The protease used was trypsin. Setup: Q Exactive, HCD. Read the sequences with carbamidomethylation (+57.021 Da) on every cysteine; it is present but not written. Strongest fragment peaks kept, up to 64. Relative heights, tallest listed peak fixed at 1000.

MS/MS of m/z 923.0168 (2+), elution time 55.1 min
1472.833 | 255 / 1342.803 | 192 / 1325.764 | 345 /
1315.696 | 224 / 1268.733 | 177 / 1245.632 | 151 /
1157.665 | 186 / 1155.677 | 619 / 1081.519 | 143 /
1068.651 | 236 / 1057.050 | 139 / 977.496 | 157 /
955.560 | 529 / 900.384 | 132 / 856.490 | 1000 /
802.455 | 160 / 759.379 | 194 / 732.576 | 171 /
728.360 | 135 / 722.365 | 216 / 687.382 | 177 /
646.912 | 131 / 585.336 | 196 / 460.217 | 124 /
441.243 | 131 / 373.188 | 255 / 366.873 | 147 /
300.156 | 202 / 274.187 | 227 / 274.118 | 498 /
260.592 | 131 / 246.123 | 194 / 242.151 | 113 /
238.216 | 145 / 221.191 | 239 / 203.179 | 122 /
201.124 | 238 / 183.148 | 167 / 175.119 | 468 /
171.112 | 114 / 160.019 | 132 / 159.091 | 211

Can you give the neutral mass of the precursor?
1844.019 Da = 2 × (m/z − 1.00728).

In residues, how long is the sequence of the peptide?
A total of 17 residues.

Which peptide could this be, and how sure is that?
1. SWVFGLSLVGLTPLAER 99%

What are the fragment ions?
856.490	y8
1155.677	y11
955.560	y9
274.118	b2
175.119	y1
1325.764	y13
373.188	b3
1472.833	y14
201.124	int(LS)
1068.651	y10
159.091	Imm-W
585.336	y5
759.379	b7-H2O
246.123	a2
1268.733	y12
171.112	int(GL)

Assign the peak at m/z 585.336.
m/z 585.336 is due to y5, that is, the last 5 residues (PLAER), charge 1+.

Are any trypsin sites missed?
None were missed.

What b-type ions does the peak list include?
b2 and b3.

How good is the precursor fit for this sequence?
We calculate m/z 923.0171, so the error is -0.3 ppm.